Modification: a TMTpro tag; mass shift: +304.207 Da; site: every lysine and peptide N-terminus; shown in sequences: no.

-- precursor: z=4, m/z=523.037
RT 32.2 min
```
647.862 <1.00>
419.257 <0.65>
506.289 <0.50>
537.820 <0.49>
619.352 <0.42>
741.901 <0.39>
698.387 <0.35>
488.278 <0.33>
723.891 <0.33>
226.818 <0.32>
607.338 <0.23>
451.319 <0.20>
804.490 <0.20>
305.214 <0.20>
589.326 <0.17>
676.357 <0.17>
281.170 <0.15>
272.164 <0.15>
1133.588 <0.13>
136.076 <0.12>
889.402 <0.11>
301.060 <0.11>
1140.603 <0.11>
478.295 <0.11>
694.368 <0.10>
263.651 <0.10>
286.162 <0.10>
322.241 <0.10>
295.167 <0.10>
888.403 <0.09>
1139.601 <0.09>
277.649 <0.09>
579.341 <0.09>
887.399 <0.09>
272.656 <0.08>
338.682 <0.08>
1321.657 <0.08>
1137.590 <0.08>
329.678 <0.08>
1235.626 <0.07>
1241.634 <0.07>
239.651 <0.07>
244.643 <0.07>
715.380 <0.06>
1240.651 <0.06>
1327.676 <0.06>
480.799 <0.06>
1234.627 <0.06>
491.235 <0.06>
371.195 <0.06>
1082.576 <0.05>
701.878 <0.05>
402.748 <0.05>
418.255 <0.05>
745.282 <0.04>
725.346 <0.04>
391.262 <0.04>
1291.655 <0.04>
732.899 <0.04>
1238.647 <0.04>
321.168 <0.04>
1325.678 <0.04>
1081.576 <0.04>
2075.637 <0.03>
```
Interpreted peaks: 136.076 is Imm-Y, 305.214 is intact tag, 391.262 is a1, 402.748 is y5++, 419.257 is b1, 451.319 is y1, 478.295 is a2, 480.799 is y6++, 488.278 is b2-H2O, 491.235 is internal GYNR, 506.289 is b2, 537.820 is y7++, 579.341 is a3, 589.326 is b3-H2O, 607.338 is b3, 619.352 is y8++, 647.862 is y9++, 676.357 is b4-H2O, 694.368 is b4, 698.387 is y10++, 732.899 is y11-H2O++, 741.901 is y11++, 804.490 is y5
Candidate: NSTSTGYNRPAGQK, probability 99%
Modified residues: only the fixed ones | Chemical formula: C76[13C]14H147N23[15N]4O29 | Theoretical neutral mass: 2088.1209 Da | Source protein: Putative pilus assembly transmembrane protein (PilQ, Q6MRH2) | Location: 450-463

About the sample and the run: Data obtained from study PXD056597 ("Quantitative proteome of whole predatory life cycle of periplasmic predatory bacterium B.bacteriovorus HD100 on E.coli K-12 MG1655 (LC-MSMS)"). Taxon: Bdellovibrio bacteriovorus HD100. The protein sample was treated with trypsin for digestion. The instrument in this experiment was Orbitrap Fusion Lumos.